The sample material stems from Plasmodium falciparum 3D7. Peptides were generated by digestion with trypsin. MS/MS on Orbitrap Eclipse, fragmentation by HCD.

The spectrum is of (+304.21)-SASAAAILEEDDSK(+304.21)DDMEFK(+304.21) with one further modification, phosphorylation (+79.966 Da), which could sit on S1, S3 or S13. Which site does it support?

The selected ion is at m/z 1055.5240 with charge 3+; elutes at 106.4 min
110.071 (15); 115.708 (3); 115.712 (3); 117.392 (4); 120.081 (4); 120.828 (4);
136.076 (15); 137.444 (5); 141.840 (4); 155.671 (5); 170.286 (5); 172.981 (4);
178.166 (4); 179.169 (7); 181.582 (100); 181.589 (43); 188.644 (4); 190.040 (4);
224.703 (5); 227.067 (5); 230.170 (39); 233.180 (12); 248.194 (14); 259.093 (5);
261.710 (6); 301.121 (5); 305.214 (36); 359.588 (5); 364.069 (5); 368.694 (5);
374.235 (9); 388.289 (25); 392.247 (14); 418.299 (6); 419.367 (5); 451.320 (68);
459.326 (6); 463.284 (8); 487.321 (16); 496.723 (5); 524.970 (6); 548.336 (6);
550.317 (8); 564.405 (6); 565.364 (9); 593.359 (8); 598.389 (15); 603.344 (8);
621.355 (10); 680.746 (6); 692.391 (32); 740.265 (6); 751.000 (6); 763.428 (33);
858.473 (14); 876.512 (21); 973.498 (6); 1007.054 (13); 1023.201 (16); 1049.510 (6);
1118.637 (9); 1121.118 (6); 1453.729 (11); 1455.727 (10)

The modification is assigned to S13: (+304.21)-SASAAAILEEDDS(+79.97)K(+304.21)DDMEFK(+304.21). For b(5) at 692.391, b(6) at 763.428 and b(7) at 876.512, S13 gives a match and placement on S3 gives none. S13, not S1, is consistent with b(5) at 692.391, b(6) at 763.428 and b(7) at 876.512.

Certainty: very high
Fragment annotation:
120.08 → imm F
305.21 → intact tag
392.25 → b(1)
451.32 → y(1)
463.28 → b(2)
550.32 → b(3)
593.36 → a(4)
598.39 → y(2)
603.34 → b(4)-H2O
621.36 → b(4)
692.39 → b(5)
763.43 → b(6)
858.47 → y(4)
876.51 → b(7)
973.50 → y(5)
1118.64 → b(9)